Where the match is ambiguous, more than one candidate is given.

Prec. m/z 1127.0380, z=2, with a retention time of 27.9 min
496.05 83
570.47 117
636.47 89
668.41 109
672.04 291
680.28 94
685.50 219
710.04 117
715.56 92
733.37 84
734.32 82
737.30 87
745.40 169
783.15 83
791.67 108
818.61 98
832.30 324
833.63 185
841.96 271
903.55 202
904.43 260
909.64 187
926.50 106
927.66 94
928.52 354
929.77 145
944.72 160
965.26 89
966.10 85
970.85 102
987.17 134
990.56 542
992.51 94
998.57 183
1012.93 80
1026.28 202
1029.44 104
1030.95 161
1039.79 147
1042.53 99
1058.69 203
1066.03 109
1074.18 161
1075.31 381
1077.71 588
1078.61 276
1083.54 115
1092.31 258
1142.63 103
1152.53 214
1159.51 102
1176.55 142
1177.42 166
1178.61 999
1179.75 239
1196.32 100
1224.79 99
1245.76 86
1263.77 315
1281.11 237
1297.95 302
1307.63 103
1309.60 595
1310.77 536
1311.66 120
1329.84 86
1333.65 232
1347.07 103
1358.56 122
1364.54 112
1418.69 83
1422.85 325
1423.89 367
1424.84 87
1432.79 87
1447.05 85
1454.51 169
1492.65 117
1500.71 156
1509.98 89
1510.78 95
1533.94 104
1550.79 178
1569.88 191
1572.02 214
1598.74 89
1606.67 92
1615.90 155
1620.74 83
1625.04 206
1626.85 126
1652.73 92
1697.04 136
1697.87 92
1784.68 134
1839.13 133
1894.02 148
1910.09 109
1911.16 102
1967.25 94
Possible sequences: {"DLNSQADSLMTSSAFDTSQVK[Label:13C(6)15N(2)]": "very high"}
Formula: C86[13C]6H149N23[15N]2O38S
Calculated mass: 2252.0358 Da
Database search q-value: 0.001
Source protein: Spectrin alpha chain, non-erythrocytic 1 (Sptan1, P16546)
Protein positions: 1716-1736
Taxon: Mus musculus
Interpreted peaks:
570.47,y5+
685.50,y6+
832.30,y7+
903.55,y8+
990.56,y9+
1077.71,y10+
1178.61,y11+
1309.60,y12+
1422.85,y13+
1509.98,y14+
1625.04,y15+
1075.31,b10+
1176.55,b11+
1263.77,b12+
1784.68,b17+
668.41,y6-NH3+
926.50,b9-H2O+
1159.51,b11-NH3+
1333.65,b13-NH3+
1550.79,b15-H2O+
1078.61,y10+ isotope
1179.75,y11+ isotope
1310.77,y12+ isotope
1510.78,y14+ isotope

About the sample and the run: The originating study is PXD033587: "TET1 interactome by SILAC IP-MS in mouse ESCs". The sample is from Mus musculus. Experimental condition: material: embryonic stem cells; silac mix: empty vector IP (light) vs Tet1 FLAG IP (heavy). The proteins underwent trypsin digestion. Acquired on LTQ Orbitrap Velos with CID. Fragment masses are of low resolution, good to about 0.5 m/z.